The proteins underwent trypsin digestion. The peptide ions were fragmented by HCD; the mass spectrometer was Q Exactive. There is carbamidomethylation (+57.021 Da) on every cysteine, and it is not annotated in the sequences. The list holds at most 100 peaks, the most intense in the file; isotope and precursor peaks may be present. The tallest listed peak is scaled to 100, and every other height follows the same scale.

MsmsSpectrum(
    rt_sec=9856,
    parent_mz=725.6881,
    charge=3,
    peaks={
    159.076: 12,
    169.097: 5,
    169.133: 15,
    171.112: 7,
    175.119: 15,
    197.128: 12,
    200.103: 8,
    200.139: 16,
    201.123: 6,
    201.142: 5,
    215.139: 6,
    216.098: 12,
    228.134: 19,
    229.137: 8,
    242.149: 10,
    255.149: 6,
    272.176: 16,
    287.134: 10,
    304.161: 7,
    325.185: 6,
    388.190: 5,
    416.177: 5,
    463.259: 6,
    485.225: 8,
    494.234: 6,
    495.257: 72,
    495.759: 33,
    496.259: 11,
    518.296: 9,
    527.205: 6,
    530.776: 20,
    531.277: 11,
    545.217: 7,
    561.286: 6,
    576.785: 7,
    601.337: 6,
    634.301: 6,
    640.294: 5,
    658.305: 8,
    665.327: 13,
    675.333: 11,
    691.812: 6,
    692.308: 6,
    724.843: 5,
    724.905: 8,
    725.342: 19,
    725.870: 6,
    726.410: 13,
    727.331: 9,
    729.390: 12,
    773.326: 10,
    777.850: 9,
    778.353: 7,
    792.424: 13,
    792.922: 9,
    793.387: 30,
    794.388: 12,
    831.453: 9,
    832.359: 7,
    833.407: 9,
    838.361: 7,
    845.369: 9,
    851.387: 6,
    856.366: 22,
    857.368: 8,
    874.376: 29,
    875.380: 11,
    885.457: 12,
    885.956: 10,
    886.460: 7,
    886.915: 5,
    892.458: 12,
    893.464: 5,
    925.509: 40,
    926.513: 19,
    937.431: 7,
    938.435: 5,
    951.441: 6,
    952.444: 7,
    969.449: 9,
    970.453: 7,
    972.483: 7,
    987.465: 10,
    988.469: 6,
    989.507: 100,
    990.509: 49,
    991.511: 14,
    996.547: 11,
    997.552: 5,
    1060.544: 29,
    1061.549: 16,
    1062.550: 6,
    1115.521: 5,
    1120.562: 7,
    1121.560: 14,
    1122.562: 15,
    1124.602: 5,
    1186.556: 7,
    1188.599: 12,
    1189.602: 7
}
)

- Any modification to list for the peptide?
  Yes: oxidation on M16.

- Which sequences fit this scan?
  1) SAGAEELDTLQAPVQM(ox)TLER [firm, 99%]

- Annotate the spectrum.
  b2 (159.076) | internal-AP (169.097) | internal-PV-CO (169.133) | y1 (175.119) | internal-PV (197.128) | internal-QA (200.103) | internal-VQ-CO (200.139) | internal-VQ-CO M+1 (201.142) | internal-TL (215.139) | b3 (216.098) | internal-VQ (228.134) | internal-VQ M+1 (229.137) | internal-LQ (242.149) | b4 (287.134) | y2 (304.161) | internal-PVQ (325.185) | y6-H2O^2+ (388.190) | b5 (416.177) | y8-CH4SO^2+ (463.259) | y8^2+ (495.257) | y8^2+ M+1 (495.759) | y8^2+ M+2 (496.259) | y4 (518.296) | b6-H2O (527.205) | y9^2+ (530.776) | y9^2+ M+1 (531.277) | b6 (545.217) | b7-H2O (640.294) | b7 (658.305) | y5 (665.327) | y6-CH4SO (729.390) | b8 (773.326) | y6 (793.387) | y6 M+1 (794.388) | b9-H2O (856.366) | b9-H2O M+1 (857.368) | b9 (874.376) | b9 M+1 (875.380) | y7 (892.458) | y7 M+1 (893.464) | y8-CH4SO (925.509) | y8-CH4SO M+1 (926.513) | b10-H2O (969.449) | b10-H2O M+1 (970.453) | y8-NH3 (972.483) | b10 (987.465) | b10 M+1 (988.469) | y8 (989.507) | y8 M+1 (990.509) | y8 M+2 (991.511) | y9-CH4SO (996.547) | y9-CH4SO M+1 (997.552) | y9 (1060.544) | y9 M+1 (1061.549) | y9 M+2 (1062.550) | b11 (1115.521) | y10-CH4SO (1124.602) | b12 (1186.556) | y10 (1188.599) | y10 M+1 (1189.602)

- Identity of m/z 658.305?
  The ion observed at m/z 658.305 is b7. It represents the first 7 residues (SAGAEEL), charge 1+.

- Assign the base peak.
  The peak at m/z 989.507 belongs to y8, i.e. the last 8 residues (PVQMTLER), charge 1+.

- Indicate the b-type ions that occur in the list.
  b2, b3, b4, b5, b6, b7, b8, b9, b10, b11 and b12.